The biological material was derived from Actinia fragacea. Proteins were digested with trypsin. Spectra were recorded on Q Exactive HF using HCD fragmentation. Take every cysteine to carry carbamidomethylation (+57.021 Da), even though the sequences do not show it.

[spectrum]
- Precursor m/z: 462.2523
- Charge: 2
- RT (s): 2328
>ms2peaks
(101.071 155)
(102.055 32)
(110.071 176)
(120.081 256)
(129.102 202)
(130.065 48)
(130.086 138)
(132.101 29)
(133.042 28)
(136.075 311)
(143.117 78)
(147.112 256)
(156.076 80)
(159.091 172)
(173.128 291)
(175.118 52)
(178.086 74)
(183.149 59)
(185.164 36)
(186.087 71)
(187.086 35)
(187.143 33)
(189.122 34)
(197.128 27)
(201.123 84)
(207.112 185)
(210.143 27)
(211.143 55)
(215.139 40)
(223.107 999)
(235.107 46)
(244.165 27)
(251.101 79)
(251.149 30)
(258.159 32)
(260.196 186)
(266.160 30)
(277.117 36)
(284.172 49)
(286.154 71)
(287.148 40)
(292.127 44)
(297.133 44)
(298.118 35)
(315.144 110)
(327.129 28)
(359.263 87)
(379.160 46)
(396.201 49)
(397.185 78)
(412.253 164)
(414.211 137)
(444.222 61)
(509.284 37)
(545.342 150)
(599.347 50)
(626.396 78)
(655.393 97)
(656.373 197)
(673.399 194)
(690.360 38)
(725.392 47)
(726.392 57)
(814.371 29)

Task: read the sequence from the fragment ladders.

Precursor m/z 462.2523 at 2+ works out to 922.490 Da neutral mass.

y-ion series, C-terminus onward, starting at 19.018 (water plus a proton):
y1 147.112: +128.094 = K
y2 260.196: +113.084 = L/I
y3 359.263: +99.067 = V
y4 545.342: +186.079 = W
y5 673.399: +128.057 = Q
Beyond the last y ion, up to the whole peptide (MH+): 250.10 = maybe S + Y; order not shown

b ladder as read from the N-terminus, with a proton (1.007) as the base:
b2 251.101: +250.094 = maybe S + Y; order not shown
b3 379.160: +128.059 = Q

What the steps support is (250.094 Da)QWVLK; they leave the rest open. Leu and Ile weigh the same, so both are written L.

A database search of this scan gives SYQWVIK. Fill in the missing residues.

250.094: SY, 250.095 by calculation
Its calculated mass is 922.491 Da, and the precursor gives 922.490.

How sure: 0.99
Annotation: a2 223.107, immonium Y 136.075, y1 147.112, y1-H2O 129.102, y5-NH3 656.373, y5 673.399, y2 260.196, immonium W 159.091, immonium Q 101.071, y4 545.342, y1-NH3 130.086, int(QWV) 414.211, int(QW) 315.144, y3 359.263, b2 251.101, int(WV) 286.154, b3 379.160, int(YQ) 292.127, int(QW-CO) 287.148, int(WV-CO) 258.159